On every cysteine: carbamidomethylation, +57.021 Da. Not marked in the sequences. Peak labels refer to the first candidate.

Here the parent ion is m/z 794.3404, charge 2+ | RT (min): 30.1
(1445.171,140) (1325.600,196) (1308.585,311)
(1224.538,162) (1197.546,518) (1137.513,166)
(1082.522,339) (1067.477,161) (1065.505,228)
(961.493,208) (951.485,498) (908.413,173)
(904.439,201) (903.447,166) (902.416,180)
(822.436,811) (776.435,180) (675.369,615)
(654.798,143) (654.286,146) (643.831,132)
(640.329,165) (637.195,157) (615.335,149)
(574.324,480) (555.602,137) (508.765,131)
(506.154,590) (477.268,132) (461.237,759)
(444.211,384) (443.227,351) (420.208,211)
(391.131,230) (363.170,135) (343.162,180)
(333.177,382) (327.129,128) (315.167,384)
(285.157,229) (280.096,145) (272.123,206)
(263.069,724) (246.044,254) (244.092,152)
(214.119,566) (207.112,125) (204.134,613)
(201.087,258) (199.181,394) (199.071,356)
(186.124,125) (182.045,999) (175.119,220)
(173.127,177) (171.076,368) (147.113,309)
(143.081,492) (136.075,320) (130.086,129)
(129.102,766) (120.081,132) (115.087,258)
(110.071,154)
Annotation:
imm. F: 120.081
y1-H2O: 129.102
y1-NH3: 130.086
y1: 147.113
y2-H2O: 186.124
b2-CH4SO: 199.071
y2: 204.134
int QD: 244.092
b2: 263.069
y3-H2O: 315.167
b3-CH4SO: 327.129
y3: 333.177
b3: 391.131
y4-H2O: 443.227
y4-NH3: 444.211
y4: 461.237
b4: 506.154
y5: 574.324
b5: 637.195
y11-NH3(2+): 654.798
y6: 675.369
y7: 822.436
y8: 951.485
y9-NH3: 1065.505
y9: 1082.522
y10: 1197.546
y11-NH3: 1308.585
y11: 1325.600
Peptide call: DM(ox)QDMEFTIQEGK, probability 99%
Modifications: oxidation on M2; Monoisotopic mass: 1586.6593 Da; Precursor mass error: +4.4 ppm; Explained intensity: 56%; Bond coverage: 11 of 12; Protein: Pyruvate, phosphate dikinase (ppdK, B0MAG9); Organism: Anaerostipes caccae; Precursor neutral mass: 1586.666 Da; Order not shown by the fragments: D1-M2

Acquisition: The study's record names Anaerostipes caccae and Pseudoramibacter alactolyticus. Recorded for this sample: material: cells; time: mid-exponential phase. Proteins were proteolysed with trypsin. Fragmentation by HCD; spectra measured on Q Exactive.